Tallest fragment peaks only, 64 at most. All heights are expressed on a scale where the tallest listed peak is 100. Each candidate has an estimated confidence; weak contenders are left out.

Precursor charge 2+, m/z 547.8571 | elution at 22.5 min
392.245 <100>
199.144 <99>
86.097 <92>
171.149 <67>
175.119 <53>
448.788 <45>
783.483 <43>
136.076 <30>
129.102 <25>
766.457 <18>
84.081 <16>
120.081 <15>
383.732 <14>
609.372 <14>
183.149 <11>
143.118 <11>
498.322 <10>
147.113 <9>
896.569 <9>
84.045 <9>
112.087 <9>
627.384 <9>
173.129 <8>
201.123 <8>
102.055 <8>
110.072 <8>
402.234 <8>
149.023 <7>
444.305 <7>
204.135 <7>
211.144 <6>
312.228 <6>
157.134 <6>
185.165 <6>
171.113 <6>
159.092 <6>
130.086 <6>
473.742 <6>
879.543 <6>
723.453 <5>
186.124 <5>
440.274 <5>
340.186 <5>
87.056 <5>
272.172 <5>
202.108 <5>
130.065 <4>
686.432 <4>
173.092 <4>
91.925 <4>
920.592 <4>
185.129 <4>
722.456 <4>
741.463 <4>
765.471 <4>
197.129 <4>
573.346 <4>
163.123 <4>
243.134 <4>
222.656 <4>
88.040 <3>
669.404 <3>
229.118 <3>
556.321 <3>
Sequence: VVLPIELRR
Reliability: low
Competing matches: VVIPIELRR - low
The sequence fits with Ile and with Leu.
Observed mass: 1093.700 Da
What each peak is for the leading candidate:
- 84.05: imm E-H2O
- 86.10: imm L/I
- 102.06: imm E
- 112.09: imm R-NH3
- 171.15: a2
- 175.12: y1
- 183.15: int(LP-CO)
- 199.14: b2
- 211.14: int(LP)
- 243.13: int(IE)
- 312.23: b3
- 340.19: int(PIE)
- 383.73: y6-NH3(2+)
- 392.25: y6(2+)
- 440.27: y7-NH3(2+)
- 444.31: y3
- 448.79: y7(2+)
- 498.32: y8(2+)
- 556.32: y4-NH3
- 573.35: y4
- 609.37: int(PIELR)
- 669.40: y5-NH3
- 686.43: y5
- 765.47: y6-H2O
- 766.46: y6-NH3
- 783.48: y6
- 879.54: y7-NH3
- 896.57: y7
- 920.59: b8

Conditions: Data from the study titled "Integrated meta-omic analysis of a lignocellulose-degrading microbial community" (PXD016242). Experimental condition: organism: SEM1b microbial consortium (Ruminiclostridium thermocellum, Coprothermobacter proteolyticus, Methanothermobacter thermautotrophicus and others); material: cells from culture; medium: spruce cellulose medium; time: 13 h. Proteins were digested with trypsin. For these measurements the instrument was Q Exactive and fragmentation was done by HCD.